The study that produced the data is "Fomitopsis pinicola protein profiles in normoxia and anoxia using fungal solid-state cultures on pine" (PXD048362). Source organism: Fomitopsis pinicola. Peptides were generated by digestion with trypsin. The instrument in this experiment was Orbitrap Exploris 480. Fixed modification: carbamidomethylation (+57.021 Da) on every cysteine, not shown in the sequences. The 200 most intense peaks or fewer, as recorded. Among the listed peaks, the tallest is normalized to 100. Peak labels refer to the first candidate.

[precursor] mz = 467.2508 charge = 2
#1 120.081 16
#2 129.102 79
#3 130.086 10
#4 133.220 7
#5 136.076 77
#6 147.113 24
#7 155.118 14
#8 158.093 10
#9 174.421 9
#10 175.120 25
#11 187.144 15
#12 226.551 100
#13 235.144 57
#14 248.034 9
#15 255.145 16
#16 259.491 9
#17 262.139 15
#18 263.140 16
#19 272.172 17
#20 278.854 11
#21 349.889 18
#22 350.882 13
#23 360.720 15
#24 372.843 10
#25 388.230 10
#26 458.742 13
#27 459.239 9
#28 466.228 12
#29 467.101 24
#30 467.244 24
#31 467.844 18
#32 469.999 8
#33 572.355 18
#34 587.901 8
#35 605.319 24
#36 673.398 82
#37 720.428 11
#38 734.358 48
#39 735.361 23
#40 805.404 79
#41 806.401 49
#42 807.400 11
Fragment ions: 805.404 (y6) | 806.401 (y6+i) | 734.358 (y5) | 175.120 (y1) | 605.319 (y4) | 735.361 (y5+i) | 272.172 (y2) | 120.081 (F immonium) | 255.145 (y2-NH3) | 458.742 (parent-NH3(2+)) | 807.400 (y6+2i) | 158.093 (y1-NH3) | 459.239 (parent-NH3(2+)+i)
Rank 1: KAEFWPR - 99%
Mass error: +0.2 ppm
Share of listed intensity explained: 32%
Bond coverage: 5 of 6
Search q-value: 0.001
Residues the ladder does not order: F4-W5